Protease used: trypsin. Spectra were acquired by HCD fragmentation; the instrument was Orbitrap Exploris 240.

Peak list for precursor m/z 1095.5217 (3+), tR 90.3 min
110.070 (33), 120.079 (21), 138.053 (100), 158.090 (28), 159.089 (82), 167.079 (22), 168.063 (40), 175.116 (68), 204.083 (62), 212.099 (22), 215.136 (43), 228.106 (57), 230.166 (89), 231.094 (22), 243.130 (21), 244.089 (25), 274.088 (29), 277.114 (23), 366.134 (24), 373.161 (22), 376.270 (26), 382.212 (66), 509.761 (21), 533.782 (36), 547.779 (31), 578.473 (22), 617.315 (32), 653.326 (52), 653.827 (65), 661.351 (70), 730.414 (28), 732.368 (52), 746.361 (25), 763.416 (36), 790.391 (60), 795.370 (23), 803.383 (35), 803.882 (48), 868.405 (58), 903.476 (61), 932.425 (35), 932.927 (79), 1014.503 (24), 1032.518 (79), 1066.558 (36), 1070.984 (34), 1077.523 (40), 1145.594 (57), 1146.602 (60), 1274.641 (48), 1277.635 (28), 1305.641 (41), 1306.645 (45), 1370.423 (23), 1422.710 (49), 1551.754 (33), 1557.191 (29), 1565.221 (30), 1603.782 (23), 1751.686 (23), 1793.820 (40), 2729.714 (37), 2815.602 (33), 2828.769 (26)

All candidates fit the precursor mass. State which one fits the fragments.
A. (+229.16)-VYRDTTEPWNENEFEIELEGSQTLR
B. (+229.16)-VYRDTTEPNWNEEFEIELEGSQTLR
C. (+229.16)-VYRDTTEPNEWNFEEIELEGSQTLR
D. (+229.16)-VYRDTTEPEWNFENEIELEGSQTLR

(B)
Tally of matched b and y ions: 13 for A, 16 for B, 12 for C and 10 for D.

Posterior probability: 0.99
Ions assigned:
- 120.079: Imm-F
- 158.090: y1-17
- 159.089: Imm-W
- 175.116: y1
- 230.166: cleaved tag
- 382.212: b4^2
- 547.779: b7^2
- 653.326: b9^2
- 653.827: b9^2+i
- 661.351: y6
- 746.361: b10^2
- 763.416: b4
- 790.391: y7
- 803.383: b11^2
- 803.882: b11^2+i
- 903.476: y8
- 932.425: b13^2
- 1014.503: y9-18
- 1032.518: y9
- 1077.523: b7-17
- 1145.594: y10
- 1146.602: y10+i
- 1274.641: y11
- 1305.641: b9
- 1306.645: b9+i
- 1793.820: y15